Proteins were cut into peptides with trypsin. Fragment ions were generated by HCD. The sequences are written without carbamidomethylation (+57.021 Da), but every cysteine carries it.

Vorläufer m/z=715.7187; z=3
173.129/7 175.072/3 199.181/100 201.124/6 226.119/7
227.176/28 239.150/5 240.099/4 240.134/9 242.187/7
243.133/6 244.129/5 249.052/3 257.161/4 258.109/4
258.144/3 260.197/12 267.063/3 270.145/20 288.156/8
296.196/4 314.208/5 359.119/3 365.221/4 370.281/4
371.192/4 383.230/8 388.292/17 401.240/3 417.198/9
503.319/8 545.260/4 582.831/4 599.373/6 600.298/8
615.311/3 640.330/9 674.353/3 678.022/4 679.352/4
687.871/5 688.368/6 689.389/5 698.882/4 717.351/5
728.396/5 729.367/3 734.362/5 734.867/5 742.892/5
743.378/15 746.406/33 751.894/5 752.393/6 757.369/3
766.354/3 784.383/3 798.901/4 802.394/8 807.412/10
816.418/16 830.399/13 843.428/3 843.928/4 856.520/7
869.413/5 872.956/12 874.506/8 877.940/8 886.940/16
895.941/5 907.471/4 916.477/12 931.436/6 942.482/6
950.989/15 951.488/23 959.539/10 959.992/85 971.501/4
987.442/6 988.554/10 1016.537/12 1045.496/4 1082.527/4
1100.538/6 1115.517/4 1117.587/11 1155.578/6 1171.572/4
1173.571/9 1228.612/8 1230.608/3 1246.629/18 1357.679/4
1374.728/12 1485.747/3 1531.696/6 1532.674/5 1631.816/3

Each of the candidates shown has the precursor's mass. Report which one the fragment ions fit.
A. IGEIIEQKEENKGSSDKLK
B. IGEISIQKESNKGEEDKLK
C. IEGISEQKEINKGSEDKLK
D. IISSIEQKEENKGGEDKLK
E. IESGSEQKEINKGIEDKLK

The answer is D. Series b and y, matched ions: 4 for A, 4 for B, 6 for C, 21 for D and 5 for E.

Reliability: high, 99%
Fragment ions: 199.181 = a2; 959.992 = y17^2; 746.406 = y7; 227.176 = b2; 951.488 = y17-NH3^2; 270.145 = internal-ISS-H2O; 1246.629 = y11; 388.292 = y3; 816.418 = y14^2; 743.378 = y13-NH3^2; 950.989 = y17-H2O^2; 260.197 = y2; 1374.728 = y12; 916.477 = y16^2; 872.956 = y15^2; 1016.537 = y18^2; 1117.587 = y10; 988.554 = y9; 807.412 = y14-H2O^2; 240.134 = internal-KE-H2O; 640.330 = y17^3; 417.198 = internal-SSIE; 383.230 = b4-H2O; 503.319 = y4; 874.506 = y8; 288.156 = internal-ISS; 1228.612 = y11-H2O; 173.129 = internal-IS-CO; 242.187 = y2-H2O; 201.124 = internal-IS; 752.393 = y13^2 iso1; 243.133 = internal-IE; 688.368 = y12^2 iso1; 728.396 = y7-H2O; 689.389 = y6; 687.871 = y12^2; 751.894 = y13^2; 314.208 = b3; 742.892 = y13-H2O^2; 244.129 = internal-DK; 371.192 = internal-IEQ; 258.109 = internal-EQ; 240.099 = internal-EQ-H2O; 679.352 = y12-NH3^2; 296.196 = b3-H2O; 907.471 = y16-H2O^2; 678.022 = y18^3; 370.281 = y3-H2O; 257.161 = internal-QK; 1485.747 = y13-NH3; 1631.816 = y14; 615.311 = y11-NH3^2; 258.144 = internal-KE; 175.072 = internal-SS; 359.119 = internal-GGED; 401.240 = b4